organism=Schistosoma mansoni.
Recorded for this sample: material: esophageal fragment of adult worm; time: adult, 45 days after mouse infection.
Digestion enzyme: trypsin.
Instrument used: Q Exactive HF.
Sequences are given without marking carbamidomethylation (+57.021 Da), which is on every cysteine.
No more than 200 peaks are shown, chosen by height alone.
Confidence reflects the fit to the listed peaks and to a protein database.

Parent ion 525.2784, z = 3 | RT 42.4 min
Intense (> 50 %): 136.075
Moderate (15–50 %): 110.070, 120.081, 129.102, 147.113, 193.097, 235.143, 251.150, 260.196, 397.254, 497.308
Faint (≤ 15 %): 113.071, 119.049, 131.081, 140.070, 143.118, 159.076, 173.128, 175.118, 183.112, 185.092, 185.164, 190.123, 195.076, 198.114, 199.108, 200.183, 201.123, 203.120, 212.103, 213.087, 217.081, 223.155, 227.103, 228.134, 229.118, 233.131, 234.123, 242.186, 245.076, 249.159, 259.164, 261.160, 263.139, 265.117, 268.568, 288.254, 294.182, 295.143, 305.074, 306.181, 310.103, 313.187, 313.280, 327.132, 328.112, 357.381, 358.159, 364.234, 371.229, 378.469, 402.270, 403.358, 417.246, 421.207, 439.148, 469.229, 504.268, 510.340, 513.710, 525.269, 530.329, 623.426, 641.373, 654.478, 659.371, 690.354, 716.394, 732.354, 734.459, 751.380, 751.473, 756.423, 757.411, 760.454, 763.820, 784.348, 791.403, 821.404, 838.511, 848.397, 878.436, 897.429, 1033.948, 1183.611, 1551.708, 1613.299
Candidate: YVQTDESQLIHIK - 0.99
Modified residues: none
Elemental formula: C70H112N18O23
Intensity explained: 52%
Bonds covered: 8 of 12
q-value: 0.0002
Protein: Protein CASC3 (A0A5K4F2I5)
Residues: 820-832
Protein's organism: Schistosoma mansoni
Observed mass: 1572.813 Da
What each peak is: 110.070 Imm-H, 129.102 y1-H2O, 136.075 Imm-Y, 147.113 y1, 217.081 int. TD, 223.155 int. IH-CO, 228.134 int. VQ, 235.143 a2, 242.186 y2-H2O, 245.076 int. DE, 251.150 int. IH, 260.196 y2, 263.139 b2, 364.234 int. LIH, 397.254 y3, 510.340 y4, 623.426 y5, 734.459 y6-NH3, 751.473 y6, 838.511 y7